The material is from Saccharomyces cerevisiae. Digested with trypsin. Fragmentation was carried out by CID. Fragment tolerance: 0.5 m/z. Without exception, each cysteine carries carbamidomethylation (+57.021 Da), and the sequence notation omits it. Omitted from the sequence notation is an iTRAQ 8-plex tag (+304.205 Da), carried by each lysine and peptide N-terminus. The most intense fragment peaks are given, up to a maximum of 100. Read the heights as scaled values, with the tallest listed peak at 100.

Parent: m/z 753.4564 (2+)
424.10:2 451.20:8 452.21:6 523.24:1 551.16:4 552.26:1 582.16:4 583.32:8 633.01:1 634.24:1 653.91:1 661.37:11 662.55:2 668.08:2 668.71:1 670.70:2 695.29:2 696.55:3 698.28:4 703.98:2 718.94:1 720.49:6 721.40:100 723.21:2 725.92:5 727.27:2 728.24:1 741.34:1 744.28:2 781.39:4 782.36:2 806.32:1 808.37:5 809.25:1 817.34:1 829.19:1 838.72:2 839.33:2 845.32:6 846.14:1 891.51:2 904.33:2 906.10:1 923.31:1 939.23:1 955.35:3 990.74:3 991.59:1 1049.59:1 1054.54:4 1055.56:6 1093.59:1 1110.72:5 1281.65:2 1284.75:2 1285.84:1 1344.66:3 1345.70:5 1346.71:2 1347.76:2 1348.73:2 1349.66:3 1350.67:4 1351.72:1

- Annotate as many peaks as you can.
  424.10  a1
451.20  y1
452.21  b1
551.16  b2
552.26  b2 isotope
661.37  y3
662.55  y3 isotope
698.28  b3
808.37  y4
809.25  y4 isotope
845.32  b4
846.14  b4 isotope
1054.54  y6
1055.56  b6

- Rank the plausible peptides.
  FVM(ox)FPIK (98%)

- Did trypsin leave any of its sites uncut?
  No missed cleavages.

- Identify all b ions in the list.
  b1, b2, b3, b4 and b6.

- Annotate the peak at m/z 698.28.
  m/z 698.28 is b3: the first 3 residues (FVM), charge 1+.

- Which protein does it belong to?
  Ribonucleoside-diphosphate reductase small chain 2 (RNR4, P49723), residues 35 to 41.